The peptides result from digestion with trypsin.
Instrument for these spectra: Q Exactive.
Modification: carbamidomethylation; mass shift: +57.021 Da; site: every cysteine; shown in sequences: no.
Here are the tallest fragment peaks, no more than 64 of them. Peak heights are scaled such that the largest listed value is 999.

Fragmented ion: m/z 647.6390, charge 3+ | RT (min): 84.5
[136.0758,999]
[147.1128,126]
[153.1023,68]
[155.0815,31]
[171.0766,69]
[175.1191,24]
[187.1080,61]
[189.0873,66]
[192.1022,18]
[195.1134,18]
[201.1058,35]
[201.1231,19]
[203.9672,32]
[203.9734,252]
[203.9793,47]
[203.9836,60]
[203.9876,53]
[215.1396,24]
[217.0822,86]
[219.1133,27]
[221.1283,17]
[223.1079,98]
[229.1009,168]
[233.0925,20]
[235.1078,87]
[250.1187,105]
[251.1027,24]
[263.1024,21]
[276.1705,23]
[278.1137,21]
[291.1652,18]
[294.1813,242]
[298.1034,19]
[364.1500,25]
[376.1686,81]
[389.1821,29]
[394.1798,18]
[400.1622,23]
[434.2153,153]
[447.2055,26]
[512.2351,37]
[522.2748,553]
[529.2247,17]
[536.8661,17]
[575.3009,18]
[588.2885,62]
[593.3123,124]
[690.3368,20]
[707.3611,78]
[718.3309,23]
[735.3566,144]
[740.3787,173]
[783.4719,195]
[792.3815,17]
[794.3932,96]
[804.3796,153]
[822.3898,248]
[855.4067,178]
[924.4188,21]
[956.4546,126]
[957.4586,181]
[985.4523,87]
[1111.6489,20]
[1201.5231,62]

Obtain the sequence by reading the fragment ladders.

The precursor appears at m/z 647.6390 with charge 3+; its neutral mass is 1939.895 Da.

y series, read from the C-terminus, starting from water plus a proton (19.018):
y1 147.1128: +128.0950 = K
y2 294.1813: +147.0685 = F
y4 522.2748: +228.0935 = a gap that may be D + L/I, or E + V, or M + P, or N + N (this step gives no order)
y5 593.3123: +71.0375 = A
y6 740.3787: +147.0664 = F
y7 855.4067: +115.0280 = D
y8 956.4546: +101.0479 = T
Final y -> MH+: 984.45 = residues not identified by this step

Stepping through the b ions from the N-terminus, beginning from a proton (1.007):
b2 278.1137: +277.1064 = a gap that may be N + Y (this step gives no order)
b3 434.2153: +156.1016 = R
b5 588.2885: +154.0732 = a gap that may be G + P (this step gives no order)
b6 735.3566: +147.0681 = F
b7 822.3898: +87.0332 = S
b8 985.4523: +163.0625 = Y
b10 1201.5231: +216.0708 = a gap that may be D + T, or E + S (this step gives no order)

Combined: [277.1064 Da]R[154.0732 Da]FSYTDFA[228.0935 Da]FK. These steps give only the mass of each gap.

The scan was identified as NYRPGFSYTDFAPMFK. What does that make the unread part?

- NY: calculated 277.106, observed 277.1064
- PG: calculated 154.074, observed 154.0732
- PM: calculated 228.093, observed 228.0935
Peptide mass: 1939.893 Da (calculated).

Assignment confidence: near certain, 99%
Interpreted peaks: 136.0758 Imm-Y, 522.2748 y4, 822.3898 b7, 294.1813 y2, 957.4586 a8, 855.4067 y7, 740.3787 y6, 229.1009 internal PM, 434.2153 b3, 804.3796 b7-H2O, 735.3566 b6, 956.4546 y8, 147.1128 y1, 593.3123 y5, 250.1187 a2, 223.1079 internal SY-CO, 794.3932 a7, 235.1078 internal FS, 985.4523 b8, 217.0822 internal TD, 376.1686 internal PMF, 707.3611 a6, 189.0873 internal TD-CO, 1201.5231 b10, 588.2885 b5, 201.1058 internal PM-CO, 155.0815 internal PG, 389.1821 internal PGFS, 219.1133 internal FA, 447.2055 internal FAPM, 364.1500 internal TDF, 251.1027 internal SY, 718.3309 b6-NH3, 276.1705 y2-H2O, 263.1024 internal DF, 278.1137 b2, 233.0925 internal SY-H2O